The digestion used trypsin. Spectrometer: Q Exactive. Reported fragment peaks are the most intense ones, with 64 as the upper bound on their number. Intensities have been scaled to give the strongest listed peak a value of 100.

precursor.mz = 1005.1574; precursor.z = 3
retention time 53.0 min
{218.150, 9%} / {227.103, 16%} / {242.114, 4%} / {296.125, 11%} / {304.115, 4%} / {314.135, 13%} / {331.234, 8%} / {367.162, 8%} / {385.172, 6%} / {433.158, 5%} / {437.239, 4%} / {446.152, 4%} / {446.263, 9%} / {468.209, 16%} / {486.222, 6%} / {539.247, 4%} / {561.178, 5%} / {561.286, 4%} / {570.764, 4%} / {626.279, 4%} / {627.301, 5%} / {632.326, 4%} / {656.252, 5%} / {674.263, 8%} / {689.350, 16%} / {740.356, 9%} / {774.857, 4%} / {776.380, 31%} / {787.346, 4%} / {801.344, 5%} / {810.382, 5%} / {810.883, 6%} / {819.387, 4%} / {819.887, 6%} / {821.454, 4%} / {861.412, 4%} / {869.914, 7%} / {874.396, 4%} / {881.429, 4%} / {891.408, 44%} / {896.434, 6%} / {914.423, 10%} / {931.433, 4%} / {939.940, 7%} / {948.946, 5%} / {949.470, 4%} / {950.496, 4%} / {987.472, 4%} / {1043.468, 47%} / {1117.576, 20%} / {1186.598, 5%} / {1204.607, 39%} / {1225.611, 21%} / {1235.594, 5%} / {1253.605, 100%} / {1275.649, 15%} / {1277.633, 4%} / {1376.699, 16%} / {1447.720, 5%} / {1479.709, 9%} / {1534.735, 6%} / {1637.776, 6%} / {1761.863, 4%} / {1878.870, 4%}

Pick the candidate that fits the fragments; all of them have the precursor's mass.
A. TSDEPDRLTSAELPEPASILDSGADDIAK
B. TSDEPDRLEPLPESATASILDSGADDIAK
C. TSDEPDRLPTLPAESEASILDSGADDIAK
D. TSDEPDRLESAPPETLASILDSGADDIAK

TSDEPDRLEPLPESATASILDSGADDIAK, choice B. Per candidate, the matched b and y ions number 17 for A, 27 for B, 19 for C and 18 for D.

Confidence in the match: confident
Peak identities: b11 1253.605, b9 1043.468, y9 891.408, y12 1204.607, y8 776.380, a11 1225.611, y11 1117.576, y14 1376.699, EP internal 227.103, y7 689.350, y13 1275.649, PES internal 314.135, PES-H2O internal 296.125, b8 914.423, y4 446.263, y2 218.150, b13 1479.709, b13 2+ 740.356, y3 331.234, b16 2+ 869.914, b18-H2O 2+ 939.940, PESA internal 385.172, b15 1637.776, PESAT internal 486.222, b17-H2O 2+ 896.434, b15 2+ 13C 819.887, b15-NH3 2+ 810.883, b4 433.158, y15 1447.720, b11-H2O 1235.594, b11 2+ 627.301, y12-H2O 1186.598, b7 801.344, b18 2+ 948.946, b15-H2O 2+ 810.382, b15 2+ 819.387, b3 304.115, b10 2+ 570.764, b18-H2O 1878.870, y10-NH3 987.472, b14-H2O 2+ 774.857, y6 632.326, EPLP internal 437.239, y5 561.286